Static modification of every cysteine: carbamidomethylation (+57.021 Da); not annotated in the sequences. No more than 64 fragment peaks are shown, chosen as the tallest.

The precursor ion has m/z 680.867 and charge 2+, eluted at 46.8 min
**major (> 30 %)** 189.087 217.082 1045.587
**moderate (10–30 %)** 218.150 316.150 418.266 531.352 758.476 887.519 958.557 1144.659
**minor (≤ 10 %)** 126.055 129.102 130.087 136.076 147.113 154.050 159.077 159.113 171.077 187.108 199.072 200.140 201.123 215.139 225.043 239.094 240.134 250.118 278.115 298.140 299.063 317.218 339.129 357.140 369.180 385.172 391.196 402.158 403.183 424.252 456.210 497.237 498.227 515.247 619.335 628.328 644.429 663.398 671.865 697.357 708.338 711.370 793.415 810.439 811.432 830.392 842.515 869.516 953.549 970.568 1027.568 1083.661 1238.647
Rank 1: SEVSAENILTVAK (prob. 99%)
Modifications: none | Formula: C58H101N15O22 | Intensity explained: 81% | Bonds covered: 11 of 12 | From protein: WASH complex subunit 3 (WASHC3, Q9Y3C0) | Species: Homo sapiens | Neutral mass: 1359.719 Da | Residues the ladder does not order: S1-E2
Fragment annotation: 217.08 (b(2)) | 1045.59 (y(10)) | 189.09 (a(2)) | 887.52 (y(8)) | 958.56 (y(9)) | 418.27 (y(4)) | 1144.66 (y(11)) | 531.35 (y(5)) | 316.15 (b(3)) | 218.15 (y(2)) | 758.48 (y(7)) | 317.22 (y(3)) | 187.11 (internal VS) | 147.11 (y(1)) | 644.43 (y(6)) | 129.10 (y(1)-H2O) | 385.17 (b(4)-H2O) | 403.18 (b(4)) | 159.11 (internal VS-CO) | 200.14 (y(2)-H2O) | 456.21 (b(5)-H2O) | 201.12 (y(2)-NH3) | 298.14 (b(3)-H2O) | 830.39 (b(8)) | 869.52 (y(8)-H2O) | 159.08 (internal SA) | 671.87 (p-H2O(2+)) | 199.07 (b(2)-H2O) | 130.09 (y(1)-NH3) | 215.14 (internal LT)

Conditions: The sample comes from Homo sapiens. The experiment used HCD for fragmentation.